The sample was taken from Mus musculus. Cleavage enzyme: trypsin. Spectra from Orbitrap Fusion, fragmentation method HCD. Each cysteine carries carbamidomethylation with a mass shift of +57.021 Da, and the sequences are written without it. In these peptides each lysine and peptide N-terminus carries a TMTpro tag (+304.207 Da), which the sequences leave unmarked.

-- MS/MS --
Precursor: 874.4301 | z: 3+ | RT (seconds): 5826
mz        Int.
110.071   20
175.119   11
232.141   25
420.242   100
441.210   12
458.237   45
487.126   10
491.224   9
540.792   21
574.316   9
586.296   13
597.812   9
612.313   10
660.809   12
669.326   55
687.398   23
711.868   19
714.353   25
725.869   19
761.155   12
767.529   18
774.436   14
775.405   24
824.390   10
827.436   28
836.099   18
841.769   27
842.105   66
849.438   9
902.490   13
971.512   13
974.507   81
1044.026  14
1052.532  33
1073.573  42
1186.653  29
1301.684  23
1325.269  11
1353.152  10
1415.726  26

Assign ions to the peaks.
- 420.242: b1
- 974.507: y8
- 842.105: p-H3PO4(3+)+i
- 669.326: b10-H3PO4(2+)
- 458.237: y4
- 1073.573: y9
- 1052.532: y19-H3PO4(2+)
- 1186.653: y10
- 827.436: y7
- 841.769: p-H3PO4(3+)
- 1415.726: y12
- 714.353: y6
- 232.141: y2
- 775.405: b12-H3PO4(2+)
- 687.398: b4
- 1301.684: y11
- 110.071: imm. H
- 725.869: b11-H3PO4(2+)
- 774.436: b5
- 586.296: y5
- 902.490: b6
- 971.512: b7-H3PO4
- 441.210: y4-NH3
- 175.119: y1
- 824.390: b12(2+)
- 574.316: b3

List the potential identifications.
DPGLSQS(ph)HNDLVFLQQPEGR - very high

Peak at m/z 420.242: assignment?
m/z 420.242 corresponds to b1, i.e. the first residue (D), charge 1+.

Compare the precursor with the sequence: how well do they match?
Theoretical m/z 874.4275; mass error +2.9 ppm.